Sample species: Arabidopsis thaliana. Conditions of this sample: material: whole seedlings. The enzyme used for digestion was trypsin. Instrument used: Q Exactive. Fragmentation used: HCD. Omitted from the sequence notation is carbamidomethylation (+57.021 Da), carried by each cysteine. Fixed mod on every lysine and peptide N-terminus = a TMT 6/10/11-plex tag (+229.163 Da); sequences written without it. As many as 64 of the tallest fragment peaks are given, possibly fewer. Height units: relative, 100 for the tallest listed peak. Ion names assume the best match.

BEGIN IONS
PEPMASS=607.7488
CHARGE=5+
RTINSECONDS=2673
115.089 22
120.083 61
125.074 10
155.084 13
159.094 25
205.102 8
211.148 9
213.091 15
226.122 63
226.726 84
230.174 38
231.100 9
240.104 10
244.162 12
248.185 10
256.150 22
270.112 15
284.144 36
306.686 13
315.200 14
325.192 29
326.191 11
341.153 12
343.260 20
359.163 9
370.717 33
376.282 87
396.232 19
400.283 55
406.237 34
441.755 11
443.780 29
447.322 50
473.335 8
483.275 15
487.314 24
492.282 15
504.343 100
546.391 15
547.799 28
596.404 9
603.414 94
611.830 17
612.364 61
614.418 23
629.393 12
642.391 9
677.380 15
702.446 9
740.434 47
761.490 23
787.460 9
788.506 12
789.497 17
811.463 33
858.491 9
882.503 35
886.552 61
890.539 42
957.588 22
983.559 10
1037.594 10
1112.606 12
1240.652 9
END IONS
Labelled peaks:
internal-GP	155.084
imm(W)	159.094
internal-PD	213.091
internal-PQ	226.122
cleaved tag	230.174
internal-TE	231.100
y2-NH3 2+	244.162
internal-PW-CO	256.150
internal-GPD	270.112
internal-PW	284.144
internal-PQV	325.192
internal-PQV M+1	326.191
internal-PDQ	341.153
b1	343.260
internal-TEQ	359.163
y1	376.282
internal-PQVA	396.232
b2	400.283
y5 2+	443.780
y2-NH3	487.314
y2	504.343
y3	603.414
b4	612.364
b5	740.434
y4	789.497
b6	811.463
b7	882.503
y5	886.552
y6	957.588
b8	983.559
b9	1112.606
b10	1240.652
Possible sequences:
1) LGPDQAATEQLLATDPQVAPWVQK, 0.99
Modified residues: only the fixed ones; Bonds covered: 15 of 23; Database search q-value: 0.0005